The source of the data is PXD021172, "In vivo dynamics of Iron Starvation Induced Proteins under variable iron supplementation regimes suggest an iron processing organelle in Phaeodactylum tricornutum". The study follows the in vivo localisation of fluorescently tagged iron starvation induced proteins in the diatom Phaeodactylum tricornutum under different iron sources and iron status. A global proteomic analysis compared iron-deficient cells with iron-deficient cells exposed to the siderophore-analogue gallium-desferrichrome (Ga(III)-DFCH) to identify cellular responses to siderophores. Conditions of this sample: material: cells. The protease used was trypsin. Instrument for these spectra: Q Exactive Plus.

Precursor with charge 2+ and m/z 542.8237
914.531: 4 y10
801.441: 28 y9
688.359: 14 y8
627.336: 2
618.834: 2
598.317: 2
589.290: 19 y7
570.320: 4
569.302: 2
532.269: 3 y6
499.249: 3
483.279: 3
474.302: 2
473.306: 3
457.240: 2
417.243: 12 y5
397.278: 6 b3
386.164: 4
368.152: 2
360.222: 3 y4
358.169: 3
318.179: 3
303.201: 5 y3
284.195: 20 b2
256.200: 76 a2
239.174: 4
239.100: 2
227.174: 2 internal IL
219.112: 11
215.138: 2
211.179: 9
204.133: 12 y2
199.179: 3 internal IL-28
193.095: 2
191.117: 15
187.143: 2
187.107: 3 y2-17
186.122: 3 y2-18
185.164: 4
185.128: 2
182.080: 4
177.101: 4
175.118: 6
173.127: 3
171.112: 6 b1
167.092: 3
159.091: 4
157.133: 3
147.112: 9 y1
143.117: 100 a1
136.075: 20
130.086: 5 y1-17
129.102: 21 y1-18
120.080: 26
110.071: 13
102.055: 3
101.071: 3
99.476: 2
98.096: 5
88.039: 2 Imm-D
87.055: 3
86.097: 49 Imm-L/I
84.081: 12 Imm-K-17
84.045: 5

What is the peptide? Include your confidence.
[+57.0215]-LILVGDGGVGK [fairly confident, 90%]

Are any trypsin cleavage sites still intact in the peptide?
The peptide contains none.